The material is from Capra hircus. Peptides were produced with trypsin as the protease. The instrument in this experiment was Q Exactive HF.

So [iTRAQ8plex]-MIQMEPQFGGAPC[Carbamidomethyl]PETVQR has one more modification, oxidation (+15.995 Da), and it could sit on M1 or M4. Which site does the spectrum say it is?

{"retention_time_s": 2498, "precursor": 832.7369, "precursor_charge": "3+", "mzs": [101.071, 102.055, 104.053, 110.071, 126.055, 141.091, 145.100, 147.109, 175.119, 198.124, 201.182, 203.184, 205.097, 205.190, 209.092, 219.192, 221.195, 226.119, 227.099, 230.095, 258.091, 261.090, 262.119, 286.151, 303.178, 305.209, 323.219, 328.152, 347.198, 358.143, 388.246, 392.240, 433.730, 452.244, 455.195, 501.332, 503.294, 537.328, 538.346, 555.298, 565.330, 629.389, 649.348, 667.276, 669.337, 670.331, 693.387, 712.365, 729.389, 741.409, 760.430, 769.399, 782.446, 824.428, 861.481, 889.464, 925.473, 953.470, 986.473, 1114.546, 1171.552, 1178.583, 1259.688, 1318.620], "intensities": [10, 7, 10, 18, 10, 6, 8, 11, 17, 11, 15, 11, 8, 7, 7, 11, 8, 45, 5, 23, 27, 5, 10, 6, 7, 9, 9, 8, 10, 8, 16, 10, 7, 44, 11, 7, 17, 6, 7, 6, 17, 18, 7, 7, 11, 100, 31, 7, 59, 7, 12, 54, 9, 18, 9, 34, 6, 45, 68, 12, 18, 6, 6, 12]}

On the basis of b1 at 452.244, b2 at 565.330 and b3 at 693.387, the site that fits is M1, not M4. M1 bears the modification, and the peptide is [iTRAQ8plex]-M[Oxidation]IQMEPQFGGAPC[Carbamidomethyl]PETVQR.

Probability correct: 99%
Peak labels:
  175.119 y1
  303.178 y2
  503.294 y4
  729.389 y6
  986.473 y8
  1171.552 y11
  1318.620 y12
  452.244 b1
  565.330 b2
  693.387 b3
  824.428 b4
  953.470 b5
  1178.583 b7
  286.151 y2-NH3
  712.365 y6-NH3
  501.332 b2-CH4SO
  629.389 b3-CH4SO
  760.430 b4-CH4SO
  925.473 a5
  226.119 int. GAP
  262.119 int. FGG
  328.152 int. PET
  358.143 int. MEP
  101.071 immonium Q
  102.055 immonium E
  104.053 immonium M